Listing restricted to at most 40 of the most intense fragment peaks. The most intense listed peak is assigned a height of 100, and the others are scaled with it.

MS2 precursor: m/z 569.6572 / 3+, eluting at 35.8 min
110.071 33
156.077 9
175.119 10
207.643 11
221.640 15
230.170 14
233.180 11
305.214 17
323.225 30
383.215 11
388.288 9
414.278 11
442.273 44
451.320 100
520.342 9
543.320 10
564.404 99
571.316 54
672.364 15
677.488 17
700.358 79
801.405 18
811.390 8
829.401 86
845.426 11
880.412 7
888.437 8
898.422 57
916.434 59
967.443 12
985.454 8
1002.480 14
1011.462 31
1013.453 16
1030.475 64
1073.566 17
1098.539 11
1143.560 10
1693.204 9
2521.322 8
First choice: (tmtpro)-HEEESNILK(tmtpro)
Confidence: firm
Runners-up: none found
Modifications: a TMTpro tag on the N-terminus and a TMTpro tag on K9 | Calculated monoisotopic mass: 1705.9496 Da | Error: +0.1 ppm | Explained intensity: 78% | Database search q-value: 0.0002 | Protein: RB1-inducible coiled-coil protein 1 (Rb1cc1, D3ZHK4) | Residues: 1140-1148 | Species: Rattus norvegicus
Fragment annotation:
110.071 33 Imm-H
156.077 9 ?
175.119 10 ?
207.643 11 ?
221.640 15 b1^2
230.170 14 ?
233.180 11 ?
305.214 17 tag ion
323.225 30 ?
383.215 11 ?
388.288 9 ?
414.278 11 a1
442.273 44 b1
451.320 100 y1
520.342 9 ?
543.320 10 a2
564.404 99 y2
571.316 54 b2
672.364 15 a3
677.488 17 y3
700.358 79 b3
801.405 18 a4
811.390 8 b4-H2O
829.401 86 b4
845.426 11 ?
880.412 7 ?
888.437 8 a5
898.422 57 b5-H2O
916.434 59 b5
967.443 12 ?
985.454 8 ?
1002.480 14 a6
1011.462 31 ?
1013.453 16 b6-NH3
1030.475 64 b6
1073.566 17 ?
1098.539 11 ?
1143.560 10 b7
1693.204 9 ?
2521.322 8 ?

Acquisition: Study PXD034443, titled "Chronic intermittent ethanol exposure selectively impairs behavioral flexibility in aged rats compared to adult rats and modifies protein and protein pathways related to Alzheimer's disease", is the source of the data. Sample organism: Rattus norvegicus. Experimental condition: material: hippocampus; time: aged (70 weeks old at start); tmt mix: ethanol gavage and water gavage rats; fraction: 16. The protease used was trypsin. MS instrument: Q Exactive HF.